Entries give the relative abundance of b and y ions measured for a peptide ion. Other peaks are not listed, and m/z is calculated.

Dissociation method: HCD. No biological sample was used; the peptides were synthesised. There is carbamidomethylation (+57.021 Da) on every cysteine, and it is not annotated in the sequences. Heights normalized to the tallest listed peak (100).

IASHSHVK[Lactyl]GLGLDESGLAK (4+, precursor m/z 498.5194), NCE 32
147.113 34 y1
185.128 9 b2
194.631 1 y4^2+
218.150 47 y2
238.147 4 y5^2+
272.160 3 b3
302.669 1 y6^2+
311.503 3 b8^3+
317.159 1 b6^2+
330.510 1 b9^3+
331.234 13 y3
360.182 5 y7^2+
368.205 1 b10^3+
387.212 5 b11^3+
388.255 43 y4
409.219 3 b4
416.724 2 y8^2+
445.235 3 y9^2+
463.249 1 b13^3+
466.751 26 b8^2+
475.287 72 y5
495.262 80 b9^2+
501.777 1 y10^2+
530.288 1 y11^2+
551.804 24 b10^2+
554.281 1 b16^3+
580.315 100 b11^2+
604.330 28 y6
633.310 14 b6
636.857 7 b12^2+
694.370 30 b13^2+
719.357 41 y7
732.379 13 b7
758.891 4 b14^2+
830.918 1 b16^2+
832.441 3 y8
889.463 4 y9
932.495 11 b8
989.516 10 b9
1002.547 1 y10
1102.600 4 b10
1159.622 6 b11
1387.733 1 b13

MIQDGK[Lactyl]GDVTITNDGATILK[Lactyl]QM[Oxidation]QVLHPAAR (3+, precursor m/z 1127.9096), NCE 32
175.119 20 y1
245.132 23 b2
246.156 4 y2
317.193 3 y3
373.181 27 b6^2+
414.246 100 y4
488.217 13 b4
519.779 7 y9^2+
545.239 10 b5
551.305 36 y5
664.389 11 y6
683.867 7 y11^2+
740.409 3 y12^2+
745.355 11 b6
796.951 2 y13^2+
882.993 1 y15^2+
891.516 4 y8
911.504 17 y16^2+
917.403 7 b8
969.017 9 y17^2+
1016.472 14 b9
1076.563 10 y19^2+
1108.559 3 b20^2+
1133.105 24 y20^2+
1166.610 10 y10
1183.628 35 y21^2+
1230.604 1 b11
1233.163 3 y22^2+
1246.106 3 b22^2+
1319.187 60 y24^2+
1366.726 5 y11
1445.694 1 b13
1447.756 18 y26^2+
1479.810 4 y12
1505.269 7 y27^2+
1568.786 1 b28^2+
1592.894 8 y13
1693.942 3 y14
1764.979 1 y15
1789.827 1 b17

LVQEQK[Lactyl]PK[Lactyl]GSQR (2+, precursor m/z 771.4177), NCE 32
175.119 8 y1
213.160 12 b2
303.178 3 y2
341.218 17 b3
372.704 3 y6^2+
390.210 3 y3
447.231 36 y4
470.261 4 b4
472.762 3 y7^2+
536.791 1 y8^2+
620.333 1 b10^2+
665.341 4 y10^2+
744.400 100 y6
798.436 5 b6
944.516 25 y7
1072.575 16 y8
1095.604 1 b8
1201.617 22 y9
1329.676 12 y10

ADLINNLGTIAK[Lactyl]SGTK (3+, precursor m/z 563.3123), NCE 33
147.113 35 y1
187.071 70 b2
248.160 6 y2
296.669 3 y5^2+
300.155 100 b3
305.182 4 y3
388.729 6 y7^2+
392.214 19 y4
413.239 20 b4
527.282 11 b5
581.327 5 y11^2+
592.330 26 y5
641.325 50 b6
663.367 69 y6
692.378 4 b13^2+
694.891 4 y13^2+
754.409 12 b7
776.451 23 y7
811.431 4 b8
877.499 5 y8
912.479 9 b9
934.520 42 y9
1047.604 5 y10
1161.647 4 y11

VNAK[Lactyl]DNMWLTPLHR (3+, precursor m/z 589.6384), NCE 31
156.593 1 y2^2+
175.119 34 y1
213.135 1 y3^2+
214.119 32 b2
243.140 2 b4^2+
261.661 35 y4^2+
285.156 6 b3
312.178 21 y2
312.185 21 y5^2+
357.674 1 b6^2+
368.727 1 y6^2+
423.195 1 b7^2+
425.262 6 y3
461.767 5 y7^2+
485.272 3 b4
516.234 4 b8^2+
522.315 100 y4
572.776 1 b9^2+
600.299 2 b5
623.362 70 y5
641.822 1 y10^2+
714.342 7 b6
728.369 1 b12^2+
736.446 45 y6
741.880 5 y11^2+
777.398 3 y12^2+
834.420 4 y13^2+
845.382 11 b7
922.526 24 y7
1031.462 2 b8
1053.566 2 y8
1167.609 1 y9
1282.636 4 y10
1482.752 1 y11